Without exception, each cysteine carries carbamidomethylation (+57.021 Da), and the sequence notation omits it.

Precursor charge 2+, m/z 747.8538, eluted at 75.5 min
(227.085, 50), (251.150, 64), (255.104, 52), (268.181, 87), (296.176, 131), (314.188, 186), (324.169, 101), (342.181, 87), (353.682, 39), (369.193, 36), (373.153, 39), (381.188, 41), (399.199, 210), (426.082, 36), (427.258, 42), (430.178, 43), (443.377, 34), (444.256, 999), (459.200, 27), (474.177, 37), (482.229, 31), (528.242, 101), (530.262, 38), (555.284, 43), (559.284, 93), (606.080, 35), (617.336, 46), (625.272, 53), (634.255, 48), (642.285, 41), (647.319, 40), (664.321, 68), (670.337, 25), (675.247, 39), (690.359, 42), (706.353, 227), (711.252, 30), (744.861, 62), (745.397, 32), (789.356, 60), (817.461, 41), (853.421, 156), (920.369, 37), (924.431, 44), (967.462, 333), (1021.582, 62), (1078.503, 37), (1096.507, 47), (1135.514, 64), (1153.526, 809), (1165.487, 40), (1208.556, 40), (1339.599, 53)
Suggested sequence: NGAVDASPVQMYSR (60%)
Annotated peaks: {"y10+": 1153.526, "y8+": 967.462, "b4-H2O+": 324.169, "b6+": 528.242, "b4+": 342.181, "y10-H2O+": 1135.514}

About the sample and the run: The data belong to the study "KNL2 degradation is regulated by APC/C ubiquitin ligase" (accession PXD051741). The sample analysed here came from Arabidopsis thaliana. The protein sample was treated with trypsin for digestion. What were the spectra measured on? maXis.